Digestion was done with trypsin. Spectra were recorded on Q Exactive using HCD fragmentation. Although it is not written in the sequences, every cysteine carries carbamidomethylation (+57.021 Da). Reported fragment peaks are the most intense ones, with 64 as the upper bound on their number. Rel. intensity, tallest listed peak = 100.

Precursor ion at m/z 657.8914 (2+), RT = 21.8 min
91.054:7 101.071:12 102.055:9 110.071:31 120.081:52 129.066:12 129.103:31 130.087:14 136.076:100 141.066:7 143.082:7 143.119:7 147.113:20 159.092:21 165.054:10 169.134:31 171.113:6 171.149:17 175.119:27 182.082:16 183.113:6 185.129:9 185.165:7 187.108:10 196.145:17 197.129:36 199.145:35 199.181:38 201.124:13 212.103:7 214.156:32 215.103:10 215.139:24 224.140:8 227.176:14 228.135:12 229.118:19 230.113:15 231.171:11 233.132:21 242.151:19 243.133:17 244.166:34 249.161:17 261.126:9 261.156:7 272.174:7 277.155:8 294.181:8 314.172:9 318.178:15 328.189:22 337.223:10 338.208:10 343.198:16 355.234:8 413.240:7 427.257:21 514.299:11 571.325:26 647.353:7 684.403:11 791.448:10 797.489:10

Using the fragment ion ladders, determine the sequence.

Since the precursor at m/z 657.8914 has charge 2+, its neutral mass is 1313.768 Da.

y fragments, read from the C-terminus, starting with one water and one proton (19.018):
y1 147.113: +128.095 = K
y(n) 261.156: +114.043 = a mass that would fit N, or G + G
y(n) 318.178: +57.022 = G
y(n) 514.299: +196.121 = maybe P + V; order not shown
y(n) 571.325: +57.026 = G
y(n) 684.403: +113.078 = L/I
y(n) 797.489: +113.086 = L/I
Delta (MH+ - last y): 517.29 = a gap that this step does not resolve

The b ladder begins at 1.007 (a proton) and is read from the N-terminus:
b2 242.151: +241.144 = maybe L/I + Q; order not shown
b3 355.234: +113.083 = L/I

Given the precursor mass, the b ion at 355.234 and the y ion at 797.489 break bonds that are 163.06 apart: Y

Putting the steps together: [241.144 Da]LYLLG[196.121 Da]G[114.043 Da]K. This is not a full sequence. Read L as L or I.

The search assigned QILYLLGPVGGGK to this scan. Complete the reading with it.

QI weighs 241.143, for the gap of 241.144.
PV weighs 196.121, for the gap of 196.121.
GG weighs 114.043, for the gap of 114.043.
The peptide's calculated mass is 1313.771 Da.

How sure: high, 99%
Assignments:
a1 101.071
y1-H2O 129.103
y1-NH3 130.087
Imm-Y 136.076
y1 147.113
y2-NH3 187.108
a2 214.156
b2-H2O 224.140
b2 242.151
y3 261.156
y4 318.178
b3-H2O 337.223
b3-NH3 338.208
b3 355.234
y6 514.299
y7 571.325
y8 684.403
y9 797.489